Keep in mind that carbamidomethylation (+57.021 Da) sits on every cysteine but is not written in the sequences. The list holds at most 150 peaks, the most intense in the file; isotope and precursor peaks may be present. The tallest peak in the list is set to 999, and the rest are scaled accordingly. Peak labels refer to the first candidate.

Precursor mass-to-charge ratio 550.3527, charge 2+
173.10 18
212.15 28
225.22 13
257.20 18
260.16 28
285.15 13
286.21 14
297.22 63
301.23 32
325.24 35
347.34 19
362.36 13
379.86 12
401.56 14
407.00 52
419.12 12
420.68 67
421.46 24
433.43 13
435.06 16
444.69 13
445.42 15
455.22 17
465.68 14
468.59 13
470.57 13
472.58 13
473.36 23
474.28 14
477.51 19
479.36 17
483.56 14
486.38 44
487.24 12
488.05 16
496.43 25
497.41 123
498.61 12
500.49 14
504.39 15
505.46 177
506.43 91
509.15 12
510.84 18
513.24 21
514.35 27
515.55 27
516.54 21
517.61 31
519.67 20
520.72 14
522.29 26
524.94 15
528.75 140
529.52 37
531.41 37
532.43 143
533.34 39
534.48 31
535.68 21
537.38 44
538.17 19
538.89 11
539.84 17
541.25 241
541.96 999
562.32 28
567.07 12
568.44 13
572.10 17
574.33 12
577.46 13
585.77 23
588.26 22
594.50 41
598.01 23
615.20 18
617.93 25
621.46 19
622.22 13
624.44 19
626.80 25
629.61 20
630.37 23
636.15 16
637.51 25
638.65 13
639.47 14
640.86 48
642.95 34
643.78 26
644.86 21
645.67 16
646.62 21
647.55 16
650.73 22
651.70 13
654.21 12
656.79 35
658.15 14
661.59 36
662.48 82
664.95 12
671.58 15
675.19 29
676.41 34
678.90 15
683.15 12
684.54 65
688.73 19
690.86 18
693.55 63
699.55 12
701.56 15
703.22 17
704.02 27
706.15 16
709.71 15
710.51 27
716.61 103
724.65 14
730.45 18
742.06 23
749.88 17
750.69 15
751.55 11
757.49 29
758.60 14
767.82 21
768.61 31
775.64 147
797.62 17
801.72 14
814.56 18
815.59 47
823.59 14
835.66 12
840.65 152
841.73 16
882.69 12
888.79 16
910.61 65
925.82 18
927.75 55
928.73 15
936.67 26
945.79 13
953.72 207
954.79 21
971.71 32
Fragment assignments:
y4 506.43
y5 662.48
y6 775.64
b2 212.15
b3 325.24
b5 594.50
b6 693.55
b7 840.65
b8 953.72
y8-18 927.75
b8-17 936.67
a3 297.22
p-18^2+ 541.25
b7 13C 841.73
b8 13C 954.79
Proposed sequence: [Delta:H(2)C(2)]-QGIIRVFLK [likely]
Precursor neutral mass: 1098.691 Da

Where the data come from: Species sampled: Bacillus subtilis subsp. subtilis str. 168. Conditions of this sample: strain: 168 trp+; material: cells (intracellular proteins); extract: Lys-C digest; method: LTQ Orbitrap Elite, CID. Which fragmentation method? CID. Fragment m/z values are accurate only to about 0.5.